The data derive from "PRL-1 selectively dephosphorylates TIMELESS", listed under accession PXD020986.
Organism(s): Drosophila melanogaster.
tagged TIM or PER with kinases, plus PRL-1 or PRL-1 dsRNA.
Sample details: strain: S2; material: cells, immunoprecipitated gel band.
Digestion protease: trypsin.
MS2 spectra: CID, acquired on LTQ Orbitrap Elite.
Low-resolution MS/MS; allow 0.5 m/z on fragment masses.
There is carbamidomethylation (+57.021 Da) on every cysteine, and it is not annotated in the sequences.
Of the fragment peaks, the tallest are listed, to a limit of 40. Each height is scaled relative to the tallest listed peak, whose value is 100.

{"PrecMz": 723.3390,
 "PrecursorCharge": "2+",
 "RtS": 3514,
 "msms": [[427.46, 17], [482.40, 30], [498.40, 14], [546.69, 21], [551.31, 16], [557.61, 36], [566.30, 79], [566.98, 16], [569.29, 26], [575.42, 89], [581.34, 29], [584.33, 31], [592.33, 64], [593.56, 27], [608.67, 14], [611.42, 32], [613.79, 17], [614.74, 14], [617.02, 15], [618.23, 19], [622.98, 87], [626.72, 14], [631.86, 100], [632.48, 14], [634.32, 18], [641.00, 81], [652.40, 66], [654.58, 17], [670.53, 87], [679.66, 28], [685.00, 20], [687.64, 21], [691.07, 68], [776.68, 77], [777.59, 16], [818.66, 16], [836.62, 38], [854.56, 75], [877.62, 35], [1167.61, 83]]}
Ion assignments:
m/z 592.33: y_5
m/z 679.66: y_6
m/z 776.68: y_7
m/z 877.62: y_8
m/z 482.40: b_5
m/z 569.29: b_6
m/z 670.53: b_7
m/z 854.56: b_9
m/z 1167.61: b_12
m/z 641.00: b_13 2+
m/z 551.31: b_6-H2O
m/z 836.62: b_9-H2O
m/z 777.59: y_7 M+1
Sequence: AHAMASTPSPSEIF
Estimated probability: 99%
Modifications: none
Chemical formula: C63H96N16O21S
Error: -1.5 ppm
Matched intensity: 42%
Termini: one end was not made by the enzyme